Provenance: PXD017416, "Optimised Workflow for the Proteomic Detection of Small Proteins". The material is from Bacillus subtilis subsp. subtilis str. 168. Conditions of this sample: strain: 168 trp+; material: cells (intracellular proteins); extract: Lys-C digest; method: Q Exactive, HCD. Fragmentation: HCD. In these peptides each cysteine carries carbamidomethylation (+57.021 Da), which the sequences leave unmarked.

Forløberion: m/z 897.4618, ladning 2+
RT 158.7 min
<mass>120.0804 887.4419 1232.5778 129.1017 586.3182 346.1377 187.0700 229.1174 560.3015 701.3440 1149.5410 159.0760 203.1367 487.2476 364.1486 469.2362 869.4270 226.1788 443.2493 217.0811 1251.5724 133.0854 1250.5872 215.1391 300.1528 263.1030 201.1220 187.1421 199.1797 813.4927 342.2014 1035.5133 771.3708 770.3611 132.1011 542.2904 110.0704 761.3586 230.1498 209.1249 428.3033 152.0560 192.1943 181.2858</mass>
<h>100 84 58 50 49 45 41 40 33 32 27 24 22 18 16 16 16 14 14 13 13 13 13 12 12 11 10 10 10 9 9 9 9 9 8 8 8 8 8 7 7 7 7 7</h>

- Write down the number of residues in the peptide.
  Its length is 17 residues.

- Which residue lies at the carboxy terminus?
  Leucine or isoleucine, i.e. L/I.

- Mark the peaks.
  132.1011 -> y(1); 203.1367 -> y(2); 187.0700 -> b(2); 487.2476 -> b(5); 586.3182 -> b(6); 701.3440 -> b(7); 887.4419 -> b(9); 1149.5410 -> b(11); 1250.5872 -> b(12); 300.1528 -> y(3)-H2O; 469.2362 -> b(5)-H2O; 770.3611 -> b(8)-H2O; 869.4270 -> b(9)-H2O; 1232.5778 -> b(12)-H2O; 159.0760 -> a(2); 187.1421 -> internal-TI-CO; 201.1220 -> internal-LD-CO; 215.1391 -> internal-TI; 217.0811 -> internal-DT; 229.1174 -> internal-LD; 230.1498 -> internal-TK; 263.1030 -> internal-FD; 342.2014 -> internal-ILD; 346.1377 -> internal-FDT-H2O; 364.1486 -> internal-FDT; 443.2493 -> internal-DTIL; 120.0804 -> immonium F

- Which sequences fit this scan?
  DATKAVDSVFDTILDAL, 99%